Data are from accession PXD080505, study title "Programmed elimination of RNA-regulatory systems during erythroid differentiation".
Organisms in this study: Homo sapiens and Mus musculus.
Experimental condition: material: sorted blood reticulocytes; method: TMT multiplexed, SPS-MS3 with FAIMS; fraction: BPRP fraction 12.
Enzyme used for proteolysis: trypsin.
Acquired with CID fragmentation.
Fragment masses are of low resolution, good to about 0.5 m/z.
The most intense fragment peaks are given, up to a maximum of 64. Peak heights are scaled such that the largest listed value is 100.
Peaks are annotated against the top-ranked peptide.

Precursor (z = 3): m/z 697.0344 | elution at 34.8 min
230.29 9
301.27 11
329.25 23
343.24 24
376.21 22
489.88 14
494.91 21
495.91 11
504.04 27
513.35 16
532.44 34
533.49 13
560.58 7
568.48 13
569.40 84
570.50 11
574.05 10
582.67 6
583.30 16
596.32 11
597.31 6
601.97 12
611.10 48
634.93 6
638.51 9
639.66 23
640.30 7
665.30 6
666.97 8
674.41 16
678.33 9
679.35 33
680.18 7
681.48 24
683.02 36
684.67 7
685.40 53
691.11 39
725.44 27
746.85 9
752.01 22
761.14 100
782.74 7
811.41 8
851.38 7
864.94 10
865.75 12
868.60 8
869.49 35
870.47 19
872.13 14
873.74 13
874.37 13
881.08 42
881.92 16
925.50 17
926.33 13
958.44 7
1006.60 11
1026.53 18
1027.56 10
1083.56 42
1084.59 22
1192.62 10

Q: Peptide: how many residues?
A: A total of 19 residues.

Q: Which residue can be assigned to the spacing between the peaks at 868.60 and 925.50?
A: Taking the difference yields 56.90, in agreement with glycine (G), residue mass 57.02.

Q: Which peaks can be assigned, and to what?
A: 343.24 [y3 +PAR], 569.40 [y5 +PE], 811.41 [y7 +LE], 868.60 [y8 +G], 925.50 [y9 +G], 1026.53 [y10 +T], 1083.56 [y11 +G], 611.10 [y12^2 +H], 683.02 [y14^2 +GS], 881.08 [y18^2], 329.25 [b1 +[+229.1629]-V], 596.32 [b4 +PGI], 725.44 [b5 +E], 869.49 [b7 +GS], 1006.60 [b8 +H], 504.04 [b8^2], 532.44 [b9^2 +G], 583.30 [b10^2 +T], 640.30 [b12^2 +GG], 761.14 [b14^2 +LE], 874.37 [b16^2 +PE], 958.44 [b18^2 +PA], 601.97 [y12-H2O^2], 872.13 [y18-H2O^2], 574.05 [b10-H2O^2], 752.01 [b14-H2O^2], 864.94 [b16-H2O^2], 301.27 [a1], 691.11 [p-H2O^3], 570.50 [y5 13C], 870.47 [b7 13C], 1027.56 [y10 13C], 1084.59 [y11 13C]

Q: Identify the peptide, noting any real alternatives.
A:
1) [+229.1629]-VPGIEGSHGTGGLEPEPAR (prob. 99%)